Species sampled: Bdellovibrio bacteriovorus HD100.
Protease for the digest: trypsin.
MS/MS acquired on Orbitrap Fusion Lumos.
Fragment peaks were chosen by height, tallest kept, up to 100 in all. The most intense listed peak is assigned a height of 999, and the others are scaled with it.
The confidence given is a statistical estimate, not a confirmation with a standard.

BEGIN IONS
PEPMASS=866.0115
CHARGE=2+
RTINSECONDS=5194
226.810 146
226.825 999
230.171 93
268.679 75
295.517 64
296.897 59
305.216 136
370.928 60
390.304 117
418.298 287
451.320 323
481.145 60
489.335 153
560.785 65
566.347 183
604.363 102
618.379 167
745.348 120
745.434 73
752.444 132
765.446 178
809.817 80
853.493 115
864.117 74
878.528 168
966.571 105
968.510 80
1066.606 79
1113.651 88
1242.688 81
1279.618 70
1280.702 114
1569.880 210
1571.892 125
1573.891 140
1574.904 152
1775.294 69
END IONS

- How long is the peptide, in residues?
  Peptide length = 10 residues.

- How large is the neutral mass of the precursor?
  The value is 1730.008 Da, the product of (m/z − 1.00728) and 2.

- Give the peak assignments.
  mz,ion
451.32,y(1)
566.35,y(2)
752.44,y(4)
853.49,y(5)
966.57,y(6)
1113.65,y(7)
1242.69,y(8)
418.30,b(1)
489.34,b(2)
618.38,b(3)
765.45,b(4)
878.53,b(5)
1066.61,b(7)
1280.70,b(9)
390.30,a(1)
305.22,intact tag

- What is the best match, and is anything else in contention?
  * (+304.21)-IAEFLTSVDK(+304.21)	99%

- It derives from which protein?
  Type I restriction-modification system, S subunit (hsdS, Q6MH62), residues 164 to 173.

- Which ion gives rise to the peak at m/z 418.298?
  The identity of the m/z 418.298 peak is b(1): the first residue (I), charge 1+.

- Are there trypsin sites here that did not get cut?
  Zero.

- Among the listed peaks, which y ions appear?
  y1, y2, y4, y5, y6, y7 and y8.